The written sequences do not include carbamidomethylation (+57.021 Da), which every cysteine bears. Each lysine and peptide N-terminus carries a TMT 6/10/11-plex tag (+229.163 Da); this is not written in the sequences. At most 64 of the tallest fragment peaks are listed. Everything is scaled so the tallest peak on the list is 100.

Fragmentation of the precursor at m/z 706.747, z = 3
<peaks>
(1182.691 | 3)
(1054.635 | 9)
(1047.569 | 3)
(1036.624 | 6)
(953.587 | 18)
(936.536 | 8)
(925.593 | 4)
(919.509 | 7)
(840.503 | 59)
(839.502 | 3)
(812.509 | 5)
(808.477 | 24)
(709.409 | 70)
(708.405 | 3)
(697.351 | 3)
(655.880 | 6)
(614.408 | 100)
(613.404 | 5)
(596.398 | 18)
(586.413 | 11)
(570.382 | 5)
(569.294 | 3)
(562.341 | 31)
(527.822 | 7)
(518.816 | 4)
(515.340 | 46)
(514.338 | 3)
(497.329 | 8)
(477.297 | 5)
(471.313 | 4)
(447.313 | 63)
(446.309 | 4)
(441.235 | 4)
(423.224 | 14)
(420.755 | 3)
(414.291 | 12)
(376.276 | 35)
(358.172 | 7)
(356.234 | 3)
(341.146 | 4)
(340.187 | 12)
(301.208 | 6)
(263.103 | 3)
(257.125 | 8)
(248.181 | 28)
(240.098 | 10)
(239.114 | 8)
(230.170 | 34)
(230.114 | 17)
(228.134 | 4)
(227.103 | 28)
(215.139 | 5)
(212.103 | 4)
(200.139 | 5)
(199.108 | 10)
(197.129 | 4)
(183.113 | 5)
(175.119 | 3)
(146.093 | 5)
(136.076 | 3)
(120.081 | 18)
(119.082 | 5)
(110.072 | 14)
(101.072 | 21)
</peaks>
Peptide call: ALTVPELTQQVFDAK, 99%
Modified residues: only the fixed ones | Theoretical neutral mass: 2117.2138 Da | Share of listed intensity explained: 83% | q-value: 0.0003 | From protein: Tubulin beta chain (TUBB, P07437) | Measured neutral mass: 2117.219 Da | Stretches of unproven order: P5-E6
Peak annotations:
m/z 376.276: y1+
m/z 447.313: y2+
m/z 562.341: y3+
m/z 709.409: y4+
m/z 808.477: y5+
m/z 936.536: y6+
m/z 301.208: b1+
m/z 414.291: b2+
m/z 515.340: b3+
m/z 614.408: b4+
m/z 840.503: b6+
m/z 953.587: b7+
m/z 1054.635: b8+
m/z 1182.691: b9+
m/z 919.509: y6-NH3+
m/z 1047.569: y7-NH3+
m/z 497.329: b3-H2O+
m/z 596.398: b4-H2O+
m/z 1036.624: b8-H2O+
m/z 586.413: a4+
m/z 812.509: a6+
m/z 925.593: a7+
m/z 197.129: internal VP
m/z 199.108: internal PE-CO
m/z 200.139: internal QV-CO
m/z 212.103: internal TQ-H2O
m/z 215.139: internal LT
m/z 227.103: internal PE
m/z 228.134: internal QV
m/z 230.114: internal TQ
m/z 257.125: internal QQ
m/z 263.103: internal FD
m/z 340.187: internal PEL
m/z 358.172: internal TQQ
m/z 441.235: internal PELT
m/z 569.294: internal PELTQ
m/z 697.351: internal PELTQQ
m/z 101.072: immonium Q
m/z 120.081: immonium F
m/z 230.170: whole tag

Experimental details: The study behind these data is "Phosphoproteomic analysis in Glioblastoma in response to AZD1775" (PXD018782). Biological source: Homo sapiens. enzyme=trypsin. Precursors were fragmented using HCD.